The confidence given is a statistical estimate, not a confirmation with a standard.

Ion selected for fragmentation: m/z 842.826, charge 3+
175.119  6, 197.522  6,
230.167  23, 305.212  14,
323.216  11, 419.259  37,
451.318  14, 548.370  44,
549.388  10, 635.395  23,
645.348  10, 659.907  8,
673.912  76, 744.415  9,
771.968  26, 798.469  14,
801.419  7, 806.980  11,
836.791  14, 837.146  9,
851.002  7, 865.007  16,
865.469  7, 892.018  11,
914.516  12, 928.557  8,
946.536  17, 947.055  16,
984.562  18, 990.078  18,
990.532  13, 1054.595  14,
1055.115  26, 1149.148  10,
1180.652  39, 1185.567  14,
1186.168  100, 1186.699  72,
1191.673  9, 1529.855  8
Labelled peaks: whole tag = 305.212, b1 = 419.259, y1 = 451.318, y2 = 548.370, y3 = 635.395, b3 = 645.348, b7²⁺ = 673.912, b4 = 744.415, b9²⁺ = 771.968, y4 = 798.469, y8²⁺ = 806.980, precursor-NH3³⁺ = 837.146, b10²⁺ = 865.007, y10²⁺ = 892.018, b6 = 914.516, b11²⁺ = 946.536, y5 = 984.562, b12²⁺ = 990.078, y13²⁺ = 1054.595, y7 = 1180.652
Possible sequences:
1) [TMTpro]-NPEVGLK[TMTpro]PVWYSPK[TMTpro] 0.99
Modifications: a TMTpro tag on the N-terminus, a TMTpro tag on K7 and a TMTpro tag on K14
Cleavages seen: 10 of 13
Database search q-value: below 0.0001
Species: Homo sapiens
Measured neutral mass: 2525.456 Da
Residues whose order the peaks leave open: P2-E3, G5-L6, P8-V9

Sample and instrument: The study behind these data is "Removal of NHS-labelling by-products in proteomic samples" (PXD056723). The study covers Homo sapiens and Bos taurus. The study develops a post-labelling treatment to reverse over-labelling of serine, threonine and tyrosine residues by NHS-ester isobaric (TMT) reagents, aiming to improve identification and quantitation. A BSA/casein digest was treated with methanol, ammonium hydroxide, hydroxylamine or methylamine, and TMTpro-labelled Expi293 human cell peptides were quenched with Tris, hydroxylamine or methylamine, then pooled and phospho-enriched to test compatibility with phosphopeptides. Conditions of this sample: strain: Expi293; material: cell line tryptic peptides; treatment: Tris quench. The peptides come from proteins digested with trypsin. Fragmentation was carried out by HCD, with Orbitrap Ascend as the instrument.